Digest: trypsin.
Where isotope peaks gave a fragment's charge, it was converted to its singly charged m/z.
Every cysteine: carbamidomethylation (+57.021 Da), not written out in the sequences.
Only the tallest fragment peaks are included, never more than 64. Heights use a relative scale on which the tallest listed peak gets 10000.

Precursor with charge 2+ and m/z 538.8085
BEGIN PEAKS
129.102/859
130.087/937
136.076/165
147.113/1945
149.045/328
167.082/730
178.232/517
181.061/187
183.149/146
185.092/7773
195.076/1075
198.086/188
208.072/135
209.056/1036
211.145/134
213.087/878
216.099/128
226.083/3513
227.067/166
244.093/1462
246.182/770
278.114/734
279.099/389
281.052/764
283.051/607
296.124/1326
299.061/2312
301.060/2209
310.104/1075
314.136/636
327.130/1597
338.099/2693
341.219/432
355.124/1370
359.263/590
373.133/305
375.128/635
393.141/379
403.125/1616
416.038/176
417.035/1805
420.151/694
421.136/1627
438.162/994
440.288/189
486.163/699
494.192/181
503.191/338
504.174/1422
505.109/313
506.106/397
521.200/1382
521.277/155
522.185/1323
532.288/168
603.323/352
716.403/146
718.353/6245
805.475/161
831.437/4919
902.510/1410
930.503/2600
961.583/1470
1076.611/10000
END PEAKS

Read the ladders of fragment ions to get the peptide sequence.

The precursor ion (m/z 538.8085, charge 2+) has a neutral mass of 1075.602 Da.

y series, read from the C-terminus, starting from water plus a proton (19.018):
y1 147.113: +128.095 = K
y2 246.182: +99.069 = V
y3 359.263: +113.081 = L/I
y 805.475: +446.212 = a gap, left open
y 961.583: +156.108 = R
End of the y ladder to MH+: 115.03 = D

The b ions, taken from the N-terminus, build up from a proton (1.007):
b 532.288: +531.281 = a gap, left open
b 603.323: +71.035 = A
b 718.353: +115.030 = D
b 831.437: +113.084 = L/I
b 930.503: +99.066 = V
From the last b ion to the whole peptide (MH+ - H2O): 128.10 = K

Joining the ladders at b 532.288 and y 805.475: 260.15 = possibly F + L/I

Combined: DR[260.15 Da]ADLVK. These steps give only the mass of each gap. I and L are not distinguished.

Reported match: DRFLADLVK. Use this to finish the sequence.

Gap 260.15 -> FL (260.152)
Calculated mass 1075.603 Da; observed 1075.602 Da.

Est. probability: 99%
Ions assigned: {"1076.611": "precursor", "718.353": "b6", "831.437": "b7", "930.503": "b8", "147.113": "y1", "961.583": "y8", "902.510": "a8", "130.087": "y1-17", "129.102": "y1-18", "246.182": "y2", "359.263": "y3", "603.323": "b5", "532.288": "b4", "805.475": "y7"}